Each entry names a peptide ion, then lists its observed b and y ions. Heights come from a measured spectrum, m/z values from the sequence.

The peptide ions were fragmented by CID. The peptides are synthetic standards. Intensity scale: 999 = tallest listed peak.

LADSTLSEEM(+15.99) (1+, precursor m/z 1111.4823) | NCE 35
[387.19, 40] "b4";[424.14, 30] "y3";[488.24, 110] "b5";[511.17, 519] "y4";[601.32, 360] "b6"
[624.25, 390] "y5";[688.35, 170] "b7";[725.30, 220] "y6";[812.33, 140] "y7";[817.39, 460] "b8"
[927.36, 200] "y8";[946.44, 999] "b9";[998.40, 20] "y9"

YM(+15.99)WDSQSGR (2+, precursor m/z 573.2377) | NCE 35
[232.14, 20] "y2";[311.11, 190] "b2";[319.17, 50] "y3";[418.19, 10] "y7++";[447.23, 30] "y4"
[491.71, 80] "y8++";[497.19, 60] "b3";[534.26, 120] "y5";[612.21, 50] "b4";[649.29, 170] "y6"
[699.24, 10] "b5";[827.30, 30] "b6";[835.37, 999] "y7";[914.33, 10] "b7";[982.40, 10] "y8"

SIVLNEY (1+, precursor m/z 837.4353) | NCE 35
[300.19, 40] "b3";[311.12, 20] "y2";[413.28, 50] "b4";[425.17, 70] "y3";[527.32, 90] "b5"
[538.25, 110] "y4";[637.32, 180] "y5";[656.36, 999] "b6"